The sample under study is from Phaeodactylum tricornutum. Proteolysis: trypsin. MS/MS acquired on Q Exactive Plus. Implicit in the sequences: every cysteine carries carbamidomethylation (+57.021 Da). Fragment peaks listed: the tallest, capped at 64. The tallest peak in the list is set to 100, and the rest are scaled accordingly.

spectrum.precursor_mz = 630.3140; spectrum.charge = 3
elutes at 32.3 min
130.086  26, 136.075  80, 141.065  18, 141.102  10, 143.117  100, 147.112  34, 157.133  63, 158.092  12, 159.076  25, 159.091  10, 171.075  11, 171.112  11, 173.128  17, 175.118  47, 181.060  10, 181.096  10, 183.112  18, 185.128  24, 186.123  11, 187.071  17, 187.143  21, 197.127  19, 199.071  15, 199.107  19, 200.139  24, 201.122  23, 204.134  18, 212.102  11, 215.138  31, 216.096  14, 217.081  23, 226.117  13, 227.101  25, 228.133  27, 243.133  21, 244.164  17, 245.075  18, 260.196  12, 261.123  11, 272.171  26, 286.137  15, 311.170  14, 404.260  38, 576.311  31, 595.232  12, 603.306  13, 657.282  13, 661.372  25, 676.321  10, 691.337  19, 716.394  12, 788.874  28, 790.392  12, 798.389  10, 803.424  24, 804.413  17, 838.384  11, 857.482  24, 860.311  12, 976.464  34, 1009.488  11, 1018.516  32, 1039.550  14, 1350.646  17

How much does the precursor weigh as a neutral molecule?
Multiplying (m/z − 1.00728) by 3 gives a neutral mass of 1887.920 Da.

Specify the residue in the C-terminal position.
That is lysine (K).

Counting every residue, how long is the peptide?
Peptide length = 18 residues.

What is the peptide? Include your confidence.
AIQPESSSLGDLDGDTRK
P(correct): 99%

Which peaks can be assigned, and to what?
- y1-17, 130.086
- y1, 147.112
- a2, 157.133
- b2, 185.128
- int(LGD), 286.137
- y3, 404.260
- y5, 576.311
- y6, 691.337
- y15^2, 788.874
- y7, 804.413
- y9, 976.464
- y13, 1350.646

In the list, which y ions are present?
y1, y3, y5, y6, y7, y9, y13 and y15.

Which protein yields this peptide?
CS domain-containing protein (PTTT1_LOCUS4464, A0A8J9WZX5), residues 120 to 137.

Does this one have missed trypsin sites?
The count is 1, after R17.

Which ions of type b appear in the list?
b2.